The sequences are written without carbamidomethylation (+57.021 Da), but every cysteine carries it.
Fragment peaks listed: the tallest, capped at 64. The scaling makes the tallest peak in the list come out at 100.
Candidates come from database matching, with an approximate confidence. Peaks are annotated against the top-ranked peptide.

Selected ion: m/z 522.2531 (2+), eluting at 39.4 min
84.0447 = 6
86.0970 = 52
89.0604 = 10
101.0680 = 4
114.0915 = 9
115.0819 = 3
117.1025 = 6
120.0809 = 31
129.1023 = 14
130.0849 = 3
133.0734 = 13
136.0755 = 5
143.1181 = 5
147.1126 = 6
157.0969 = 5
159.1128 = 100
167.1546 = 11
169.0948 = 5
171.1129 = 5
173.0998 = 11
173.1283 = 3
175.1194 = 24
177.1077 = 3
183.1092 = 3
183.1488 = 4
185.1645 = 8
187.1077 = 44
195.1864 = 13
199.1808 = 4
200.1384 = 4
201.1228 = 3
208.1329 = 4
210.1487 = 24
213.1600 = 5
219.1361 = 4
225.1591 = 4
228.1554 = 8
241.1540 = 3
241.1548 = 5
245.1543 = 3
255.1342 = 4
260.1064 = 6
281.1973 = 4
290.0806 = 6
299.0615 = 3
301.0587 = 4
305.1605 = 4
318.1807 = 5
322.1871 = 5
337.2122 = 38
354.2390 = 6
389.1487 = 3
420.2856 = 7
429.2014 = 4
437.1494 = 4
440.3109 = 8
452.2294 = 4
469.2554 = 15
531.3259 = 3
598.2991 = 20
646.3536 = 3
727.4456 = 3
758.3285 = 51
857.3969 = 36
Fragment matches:
175.1194  y(1) +R
322.1871  y(2) +F
469.2554  y(3) +F
598.2991  y(4) +E
758.3285  y(5) +C
857.3969  y(6) +V
429.2014  y(6)²⁺
187.1077  b(2) +SV
305.1605  y(2)-NH3
452.2294  y(3)-NH3
169.0948  b(2)-H2O
159.1128  a(2)
260.1064  internal-VC
290.0806  internal-CE
389.1487  internal-VCE
437.1494  internal-CEF
84.0447  imm E-H2O
120.0809  imm F
ID: SVVCEFFR
Posterior probability: 99%
Could also be: n/a
Monoisotopic mass: 1042.4906 Da; Bond coverage: 6 of 7; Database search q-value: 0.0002; Protein: C3H1-type domain-containing protein (LOC112277572, A0A2K1IDK9); Residues: 103-110; Measured neutral mass: 1042.492 Da; Residues the ladder does not order: S1-V2

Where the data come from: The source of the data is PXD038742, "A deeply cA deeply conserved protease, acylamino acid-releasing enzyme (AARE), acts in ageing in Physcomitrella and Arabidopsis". Sample details: organism: Physcomitrella patens. Digestion was done with trypsin. The data come from Q Exactive.